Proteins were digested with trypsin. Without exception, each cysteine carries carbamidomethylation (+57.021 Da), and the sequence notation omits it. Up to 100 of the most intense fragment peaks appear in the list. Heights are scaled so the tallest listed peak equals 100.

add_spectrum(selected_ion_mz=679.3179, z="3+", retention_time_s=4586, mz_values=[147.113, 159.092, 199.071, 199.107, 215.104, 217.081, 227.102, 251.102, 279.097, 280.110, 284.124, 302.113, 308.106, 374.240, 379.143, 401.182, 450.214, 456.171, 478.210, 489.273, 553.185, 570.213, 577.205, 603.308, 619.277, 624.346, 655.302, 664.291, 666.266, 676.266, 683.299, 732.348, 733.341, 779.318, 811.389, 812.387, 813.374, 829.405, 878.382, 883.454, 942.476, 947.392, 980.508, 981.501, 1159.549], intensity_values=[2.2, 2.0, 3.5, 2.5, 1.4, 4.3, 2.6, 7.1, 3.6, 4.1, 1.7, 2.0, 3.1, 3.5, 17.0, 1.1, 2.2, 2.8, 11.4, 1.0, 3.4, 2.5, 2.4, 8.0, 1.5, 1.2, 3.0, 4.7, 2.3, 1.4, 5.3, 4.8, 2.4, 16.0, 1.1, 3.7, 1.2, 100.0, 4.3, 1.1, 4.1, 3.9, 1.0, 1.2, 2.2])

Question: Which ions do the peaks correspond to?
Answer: y1 = 147.113, imm. W = 159.092, int SE-H2O = 199.071, int PE-CO = 199.107, int DV = 215.104, int SE = 217.081, int PE = 227.102, a2 = 280.110, int WD = 302.113, b2 = 308.106, y3 = 374.240, b3 = 379.143, int VWD = 401.182, a4 = 450.214, int PEND = 456.171, b4 = 478.210, int PENDN = 570.213, y5 = 603.308, b5 = 664.291, int PENDNL = 683.299, y6 = 732.348, b6 = 779.318, y7-H2O = 811.389, y7 = 829.405, b7 = 878.382

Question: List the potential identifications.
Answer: CFAVWDVSEIPENDNLK 0.99

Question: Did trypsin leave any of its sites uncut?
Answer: No.

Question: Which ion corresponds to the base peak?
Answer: It is y7 at m/z 829.405: the last 7 residues (PENDNLK), charge 1+.

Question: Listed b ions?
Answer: b2, b3, b4, b5, b6 and b7.

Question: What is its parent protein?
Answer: Pyrroloquinoline quinone-dependent pyranose dehydrogenase beta-propeller domain-containing protein (SMACR_09305, A0A8S8ZWW0), residues 278 to 294.